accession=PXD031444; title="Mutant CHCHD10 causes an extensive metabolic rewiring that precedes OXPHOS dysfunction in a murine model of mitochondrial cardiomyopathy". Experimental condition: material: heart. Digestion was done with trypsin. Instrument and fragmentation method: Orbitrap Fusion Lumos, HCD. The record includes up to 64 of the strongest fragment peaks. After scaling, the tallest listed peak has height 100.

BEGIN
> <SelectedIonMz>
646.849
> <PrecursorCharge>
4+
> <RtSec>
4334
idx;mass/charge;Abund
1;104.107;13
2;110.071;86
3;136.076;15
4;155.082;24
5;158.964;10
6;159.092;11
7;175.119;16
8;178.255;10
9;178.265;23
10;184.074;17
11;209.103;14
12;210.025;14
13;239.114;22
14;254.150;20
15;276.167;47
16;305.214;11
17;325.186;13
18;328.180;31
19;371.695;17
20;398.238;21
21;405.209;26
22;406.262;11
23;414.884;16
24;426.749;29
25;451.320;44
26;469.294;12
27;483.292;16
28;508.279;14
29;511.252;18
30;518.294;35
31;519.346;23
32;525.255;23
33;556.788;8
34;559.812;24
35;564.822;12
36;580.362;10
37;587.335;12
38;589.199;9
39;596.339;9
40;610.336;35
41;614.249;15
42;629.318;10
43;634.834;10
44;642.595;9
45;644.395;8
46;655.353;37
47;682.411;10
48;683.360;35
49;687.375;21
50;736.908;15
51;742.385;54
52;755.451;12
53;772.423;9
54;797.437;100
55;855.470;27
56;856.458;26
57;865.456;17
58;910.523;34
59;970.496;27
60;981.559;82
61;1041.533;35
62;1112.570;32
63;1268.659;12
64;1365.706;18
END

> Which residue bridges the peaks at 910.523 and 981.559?
Subtraction gives 71.036, which matches the residue mass of alanine (A) (71.037).

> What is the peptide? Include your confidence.
[TMTpro]-TLYDIAHTPGVAADLSHIETR [99%]

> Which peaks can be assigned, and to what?
  797.437 b4
  110.071 Imm-H
  981.559 b6
  742.385 y6
  276.167 y2
  655.353 y5
  683.360 y13(2+)
  518.294 y4
  610.336 b8(2+)
  1041.533 y9
  910.523 b5
  1112.570 y10
  328.180 y5(2+)
  970.496 y8
  855.470 y7
  856.458 b14-H2O(2+)
  405.209 y3
  155.082 PG internal
  559.812 b7(2+)
  519.346 b2
  239.114 HT internal
  687.375 b10(2+)
  254.150 PGV internal
  1365.706 y13
  511.252 PGVAAD internal
  371.695 y6(2+)
  865.456 b14(2+)
  175.119 y1
  736.908 b11(2+)
  136.076 Imm-Y
  209.103 AH internal
  325.186 PGVA internal
  1268.659 y12
  406.262 b1
  305.214 whole tag
  682.411 b3
  634.834 y12(2+)
  772.423 b12(2+)
  642.595 parent-NH3(4+)
  556.788 y10(2+)

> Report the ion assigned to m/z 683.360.
The signal at m/z 683.360 corresponds to y13(2+), namely the last 13 residues (PGVAADLSHIETR), charge 2+.

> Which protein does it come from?
Malate dehydrogenase, mitochondrial (Mdh2, P08249), residues 54 to 74.